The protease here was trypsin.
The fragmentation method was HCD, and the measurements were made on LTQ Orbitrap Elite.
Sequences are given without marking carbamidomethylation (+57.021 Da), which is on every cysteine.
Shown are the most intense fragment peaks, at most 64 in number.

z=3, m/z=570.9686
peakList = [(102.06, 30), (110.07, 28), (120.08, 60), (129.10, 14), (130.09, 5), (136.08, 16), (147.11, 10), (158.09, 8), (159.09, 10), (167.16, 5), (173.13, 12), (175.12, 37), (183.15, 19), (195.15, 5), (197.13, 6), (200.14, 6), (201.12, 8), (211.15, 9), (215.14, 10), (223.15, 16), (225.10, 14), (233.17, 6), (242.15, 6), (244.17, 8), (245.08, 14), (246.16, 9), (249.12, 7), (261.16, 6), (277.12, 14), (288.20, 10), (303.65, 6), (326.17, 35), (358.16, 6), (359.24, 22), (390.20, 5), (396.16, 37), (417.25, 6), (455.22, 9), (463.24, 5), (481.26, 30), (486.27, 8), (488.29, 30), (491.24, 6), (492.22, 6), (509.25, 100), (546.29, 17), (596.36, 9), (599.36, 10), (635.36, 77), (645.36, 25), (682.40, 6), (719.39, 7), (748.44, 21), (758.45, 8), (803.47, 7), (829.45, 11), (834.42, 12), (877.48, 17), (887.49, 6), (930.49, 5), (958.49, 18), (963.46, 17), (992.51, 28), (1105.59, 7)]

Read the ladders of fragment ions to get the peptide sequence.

Converting the precursor at m/z 570.9686 (3+) to neutral mass gives 1709.884 Da.

For the y series, read from the C-terminus and start from water plus a proton (19.018):
y1 175.12: +156.10 = R
y2 246.16: +71.04 = A
y3 359.24: +113.08 = L/I
y4 488.29: +129.05 = E
y5 635.36: +147.07 = F
y6 748.44: +113.08 = L/I
y7 877.48: +129.04 = E
y8 992.51: +115.03 = D
y9 1105.59: +113.08 = L/I
MH+ exceeds the last y ion by 605.30, corresponding to a stretch that the mass alone does not identify

Here is the b series, read from the N-terminus and starting from a proton (1.007):
b2 225.10: +224.09 = perhaps H + S (order unknown)
b4 396.16: +171.06 = perhaps G + N (order unknown)
b5 509.25: +113.09 = L/I
b7 719.39: +210.14 = perhaps L/I + P (order unknown)
b8 834.42: +115.03 = D
b9 963.46: +129.04 = E

Across the two ladders, b 509.25 to the complement of y 1105.59: 97.06 = P

From these steps alone: [224.09][171.06]LPLDELFELAR. Any L could be I.

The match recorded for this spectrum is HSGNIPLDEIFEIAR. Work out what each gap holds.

The gap of 224.09 is HS, calculated 224.091.
The gap of 171.06 is GN, calculated 171.064.
Total: 1709.874 Da calculated, 1709.884 Da from the precursor.

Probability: 0.99
Annotation:
mz,ion
509.25,b5
635.36,y5
120.08,Imm-F
175.12,y1
396.16,b4
326.17,internal PLD
102.06,Imm-E
488.29,y4
481.26,a5
110.07,Imm-H
992.51,y8
359.24,y3
748.44,y6
183.15,internal IP-CO
877.48,y7
963.46,b9
245.08,internal DE
225.10,b2
277.12,internal FE
834.42,b8
246.16,y2
455.22,internal PLDE
211.15,internal IP
158.09,y1-NH3
249.12,internal FE-CO
1105.59,y9
719.39,b7
261.16,internal IF
491.24,b5-H2O
233.17,internal IF-CO
492.22,b5-NH3
303.65,b6^2
358.16,internal LDE
390.20,internal EIF